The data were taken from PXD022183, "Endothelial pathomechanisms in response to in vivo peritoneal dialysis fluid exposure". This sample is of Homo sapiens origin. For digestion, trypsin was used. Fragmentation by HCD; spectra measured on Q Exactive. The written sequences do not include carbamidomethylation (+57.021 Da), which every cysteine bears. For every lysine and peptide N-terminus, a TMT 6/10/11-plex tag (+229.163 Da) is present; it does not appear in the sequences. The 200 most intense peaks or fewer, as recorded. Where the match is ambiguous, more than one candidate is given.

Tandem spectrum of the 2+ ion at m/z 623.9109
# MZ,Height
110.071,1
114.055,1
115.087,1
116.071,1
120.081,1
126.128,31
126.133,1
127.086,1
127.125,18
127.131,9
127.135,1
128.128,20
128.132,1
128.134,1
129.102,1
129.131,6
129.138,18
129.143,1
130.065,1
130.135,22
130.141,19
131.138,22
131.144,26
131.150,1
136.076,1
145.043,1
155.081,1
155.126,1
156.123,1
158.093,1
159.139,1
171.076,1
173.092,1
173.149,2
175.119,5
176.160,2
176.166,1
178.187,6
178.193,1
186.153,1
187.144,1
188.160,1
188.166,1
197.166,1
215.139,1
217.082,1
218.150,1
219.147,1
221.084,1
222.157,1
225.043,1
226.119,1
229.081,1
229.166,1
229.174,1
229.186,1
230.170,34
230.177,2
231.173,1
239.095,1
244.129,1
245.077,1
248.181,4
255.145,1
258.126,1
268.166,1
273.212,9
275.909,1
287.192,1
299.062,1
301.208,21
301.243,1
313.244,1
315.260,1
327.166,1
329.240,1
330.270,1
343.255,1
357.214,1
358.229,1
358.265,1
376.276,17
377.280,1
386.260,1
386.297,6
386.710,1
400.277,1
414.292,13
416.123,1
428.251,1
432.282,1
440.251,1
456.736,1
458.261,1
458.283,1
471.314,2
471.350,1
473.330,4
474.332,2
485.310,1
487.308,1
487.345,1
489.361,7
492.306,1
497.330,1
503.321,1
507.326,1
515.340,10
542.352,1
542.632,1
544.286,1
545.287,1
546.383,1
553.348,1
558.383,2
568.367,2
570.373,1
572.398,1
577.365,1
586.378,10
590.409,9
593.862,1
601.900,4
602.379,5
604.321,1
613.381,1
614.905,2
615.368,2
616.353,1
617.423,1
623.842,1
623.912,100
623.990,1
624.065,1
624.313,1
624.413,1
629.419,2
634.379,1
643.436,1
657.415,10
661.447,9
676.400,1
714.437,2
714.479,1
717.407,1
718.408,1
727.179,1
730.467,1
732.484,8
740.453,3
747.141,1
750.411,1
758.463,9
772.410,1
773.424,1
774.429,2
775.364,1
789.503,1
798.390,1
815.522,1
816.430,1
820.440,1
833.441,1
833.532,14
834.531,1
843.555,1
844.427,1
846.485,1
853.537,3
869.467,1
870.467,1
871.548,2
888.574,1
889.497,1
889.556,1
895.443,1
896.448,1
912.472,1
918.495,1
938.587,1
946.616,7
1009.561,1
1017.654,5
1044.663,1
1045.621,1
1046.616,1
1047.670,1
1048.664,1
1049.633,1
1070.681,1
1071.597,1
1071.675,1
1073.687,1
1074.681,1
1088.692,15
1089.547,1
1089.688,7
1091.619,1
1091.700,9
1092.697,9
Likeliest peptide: AITAATLK (99%)
Elemental formula: C51[13C]8H105N11[15N]2O15
Mass error: +0.8 ppm
Share of listed intensity explained: 75%
Bonds covered: 7 of 7
Taxon: Homo sapiens
Ion assignments: 376.28 is y1+, 489.36 is y2+, 590.41 is y3+, 661.45 is y4+, 732.48 is y5+, 833.53 is y6+, 946.62 is y7+, 301.21 is b1+, 414.29 is b2+, 515.34 is b3+, 586.38 is b4+, 657.42 is b5+, 758.46 is b6+, 871.55 is b7+, 358.27 is y1-H2O+, 471.35 is y2-H2O+, 572.40 is y3-H2O+, 643.44 is y4-H2O+, 714.48 is y5-H2O+, 358.23 is y5-NH3++, 815.52 is y6-H2O+, 497.33 is b3-H2O+, 568.37 is b4-H2O+, 740.45 is b6-H2O+, 853.54 is b7-H2O+, 273.21 is a1+, 386.30 is a2+, 487.35 is a3+, 558.38 is a4+, 629.42 is a5+, 730.47 is a6+, 843.56 is a7+, 614.91 is precursor-H2O++, 623.91 is precursor++, 155.08 is internal TA-H2O, 173.09 is internal TA, 187.14 is internal IT-CO, 215.14 is internal IT, 226.12 is internal TAA-H2O, 244.13 is internal TAA, 357.21 is internal ITAA, 230.17 is cleaved tag, 126.13 is reporter ion, 126.13 is reporter ion, 127.13 is reporter ion, 127.13 is reporter ion, 127.14 is reporter ion, 128.13 is reporter ion, 128.13 is reporter ion, 128.13 is reporter ion, 129.13 is reporter ion, 129.14 is reporter ion, 129.14 is reporter ion, 130.14 is reporter ion, 130.14 is reporter ion, 131.14 is reporter ion, 131.14 is reporter ion, 131.15 is reporter ion, 231.17 is cleaved tag 13C, 377.28 is y1+ 13C, 834.53 is y6+ 13C